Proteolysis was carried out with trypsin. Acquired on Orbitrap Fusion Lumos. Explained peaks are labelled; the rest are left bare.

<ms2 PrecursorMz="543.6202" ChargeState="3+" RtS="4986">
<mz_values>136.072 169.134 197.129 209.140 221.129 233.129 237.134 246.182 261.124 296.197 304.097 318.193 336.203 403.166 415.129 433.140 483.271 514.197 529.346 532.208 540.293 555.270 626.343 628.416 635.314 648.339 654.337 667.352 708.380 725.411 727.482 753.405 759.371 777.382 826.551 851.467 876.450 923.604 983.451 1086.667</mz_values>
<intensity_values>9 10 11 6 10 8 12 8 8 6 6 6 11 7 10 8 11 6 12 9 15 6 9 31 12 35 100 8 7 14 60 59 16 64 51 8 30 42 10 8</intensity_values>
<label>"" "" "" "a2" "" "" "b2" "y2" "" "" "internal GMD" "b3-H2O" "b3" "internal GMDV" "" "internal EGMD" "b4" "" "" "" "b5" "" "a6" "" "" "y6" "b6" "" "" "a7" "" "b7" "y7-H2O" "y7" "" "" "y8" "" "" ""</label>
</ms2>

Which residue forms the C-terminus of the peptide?
Lysine, i.e. K.

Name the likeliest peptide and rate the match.
1) HVVFGNVVEGMDVVK [99%]
Probable second peptide in the scan: YPVVVQILR [z=2] - 261.124 is b2; 529.346 is y4; 628.416 is y5; 727.482 is y6; 826.551 is y7; 923.604 is y8